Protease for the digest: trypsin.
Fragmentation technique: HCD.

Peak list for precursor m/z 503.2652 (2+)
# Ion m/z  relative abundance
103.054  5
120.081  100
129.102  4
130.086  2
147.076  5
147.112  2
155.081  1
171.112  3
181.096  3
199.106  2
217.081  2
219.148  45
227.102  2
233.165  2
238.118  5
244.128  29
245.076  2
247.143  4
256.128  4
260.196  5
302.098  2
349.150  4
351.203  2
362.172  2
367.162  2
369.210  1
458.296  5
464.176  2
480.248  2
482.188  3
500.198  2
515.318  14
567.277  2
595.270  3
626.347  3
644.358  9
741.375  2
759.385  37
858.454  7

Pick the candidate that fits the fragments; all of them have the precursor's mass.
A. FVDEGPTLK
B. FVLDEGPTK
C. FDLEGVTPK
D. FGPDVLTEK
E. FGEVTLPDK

A, i.e. FVDEGPTLK. Matching b and y ions: 9 for A, 4 for B, 2 for C, 2 for D and 2 for E.

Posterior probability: 99%
Assignments:
m/z 120.081: F immonium
m/z 129.102: y1-H2O
m/z 130.086: y1-NH3
m/z 147.112: y1
m/z 155.081: int(GP)
m/z 171.112: int(PT-CO)
m/z 181.096: int(PT-H2O)
m/z 199.106: int(PT)
m/z 217.081: int(DE-CO)
m/z 219.148: a2
m/z 238.118: int(GPT-H2O)
m/z 245.076: int(DE)
m/z 247.143: b2
m/z 256.128: int(GPT)
m/z 260.196: y2
m/z 302.098: int(DEG)
m/z 362.172: b3
m/z 369.210: int(GPTL)
m/z 458.296: y4
m/z 515.318: y5
m/z 626.347: y6-H2O
m/z 644.358: y6
m/z 741.375: y7-H2O
m/z 759.385: y7
m/z 858.454: y8